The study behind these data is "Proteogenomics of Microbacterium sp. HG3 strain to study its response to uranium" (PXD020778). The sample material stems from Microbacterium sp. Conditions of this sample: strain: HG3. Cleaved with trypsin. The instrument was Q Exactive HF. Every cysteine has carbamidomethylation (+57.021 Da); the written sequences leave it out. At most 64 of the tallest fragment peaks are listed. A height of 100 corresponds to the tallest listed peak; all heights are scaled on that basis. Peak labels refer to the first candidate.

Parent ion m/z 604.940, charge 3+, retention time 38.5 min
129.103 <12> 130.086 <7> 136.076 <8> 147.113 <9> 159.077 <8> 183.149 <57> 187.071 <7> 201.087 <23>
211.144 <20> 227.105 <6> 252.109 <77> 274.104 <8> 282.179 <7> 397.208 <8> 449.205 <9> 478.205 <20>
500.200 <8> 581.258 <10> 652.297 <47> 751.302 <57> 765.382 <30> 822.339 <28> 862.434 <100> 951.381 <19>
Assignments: y1 147.113; y4 581.258; y5 652.297; y6 765.382; y7 862.434; b2 252.109; b4 478.205; b7 751.302; b8 822.339; b9 951.381; y1-H2O 129.103; y1-NH3 130.086; y3-NH3 449.205; TG internal 159.077; PL-CO internal 183.149; DA internal 187.071; AE internal 201.087; PL internal 211.144; PE internal 227.105; TGD internal 274.104; PLAD internal 397.208; PETGD internal 500.200
Top candidate: HNPETGDAEPLADW(+3.99)EK, probability 85%
Calculated monoisotopic mass: 1811.7962 Da
Backbone bonds with an ion: 9 of 15
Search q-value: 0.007
Measured neutral mass: 1811.798 Da
Order not fixed by the main ion series: H1-N2, P3-E4, T5-D7, D13-E15